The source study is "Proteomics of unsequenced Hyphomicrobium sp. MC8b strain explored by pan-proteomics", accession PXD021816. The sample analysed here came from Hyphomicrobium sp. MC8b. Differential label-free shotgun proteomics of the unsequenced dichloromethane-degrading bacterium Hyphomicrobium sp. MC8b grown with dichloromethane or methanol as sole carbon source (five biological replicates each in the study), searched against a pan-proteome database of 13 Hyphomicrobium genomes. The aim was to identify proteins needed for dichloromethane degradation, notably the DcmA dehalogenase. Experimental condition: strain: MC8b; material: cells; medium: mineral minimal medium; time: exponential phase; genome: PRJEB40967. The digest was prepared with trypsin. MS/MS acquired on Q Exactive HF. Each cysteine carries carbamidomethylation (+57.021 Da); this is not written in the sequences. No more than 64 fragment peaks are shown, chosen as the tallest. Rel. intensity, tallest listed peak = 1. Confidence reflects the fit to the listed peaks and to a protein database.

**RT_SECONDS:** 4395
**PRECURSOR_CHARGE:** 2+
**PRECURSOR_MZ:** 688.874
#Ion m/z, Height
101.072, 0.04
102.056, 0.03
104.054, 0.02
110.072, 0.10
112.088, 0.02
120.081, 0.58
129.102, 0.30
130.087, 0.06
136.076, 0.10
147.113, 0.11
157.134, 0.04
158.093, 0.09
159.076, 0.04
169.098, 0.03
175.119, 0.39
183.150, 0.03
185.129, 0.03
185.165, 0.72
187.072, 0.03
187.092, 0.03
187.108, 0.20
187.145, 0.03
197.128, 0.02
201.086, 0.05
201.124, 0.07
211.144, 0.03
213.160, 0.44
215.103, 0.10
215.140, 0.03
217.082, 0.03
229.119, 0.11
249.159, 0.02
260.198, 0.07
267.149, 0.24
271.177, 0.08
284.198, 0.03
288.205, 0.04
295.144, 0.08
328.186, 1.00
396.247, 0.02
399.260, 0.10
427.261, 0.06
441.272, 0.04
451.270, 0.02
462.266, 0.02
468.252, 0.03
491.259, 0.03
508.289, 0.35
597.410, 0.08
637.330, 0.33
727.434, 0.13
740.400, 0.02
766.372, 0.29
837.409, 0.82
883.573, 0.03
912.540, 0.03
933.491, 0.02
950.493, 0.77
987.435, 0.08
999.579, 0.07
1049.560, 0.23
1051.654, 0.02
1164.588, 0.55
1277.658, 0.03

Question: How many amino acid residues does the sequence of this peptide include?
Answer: A total of 12 residues.

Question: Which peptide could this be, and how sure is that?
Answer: {"VLDVLAEEGYIR": 0.99}

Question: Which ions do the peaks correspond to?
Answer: 102.056: imm(E), 112.088: imm(R-NH3), 136.076: imm(Y), 157.134: internal-LA-CO, 158.093: y1-NH3, 159.076: internal-EG-CO, 175.119: y1, 185.129: internal-LA, 185.165: a2, 187.072: internal-EG, 187.108: internal-DV-CO, 201.086: internal-AE, 201.124: internal-LD-CO, 213.160: b2, 215.103: internal-DV, 229.119: internal-LD, 271.177: y2-NH3, 284.198: internal-VLA, 288.205: y2, 328.186: b3, 441.272: internal-LDVL, 451.270: y3, 491.259: y4-NH3, 508.289: y4, 637.330: y5, 766.372: y6, 837.409: y7, 950.493: y8, 1049.560: y9, 1164.588: y10

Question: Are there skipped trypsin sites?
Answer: The peptide contains none.

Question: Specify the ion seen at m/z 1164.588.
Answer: m/z 1164.588 is y10: the last 10 residues (DVLAEEGYIR), charge 1+.

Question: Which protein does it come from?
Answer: Small ribosomal subunit protein uS8 (rpsH, A0A1I7NCQ0, Hyphomicrobium facile), residues 36 to 47 (shared; other genes: 1).

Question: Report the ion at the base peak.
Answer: The signal at m/z 328.186 is annotated b3: the first 3 residues (VLD), charge 1+.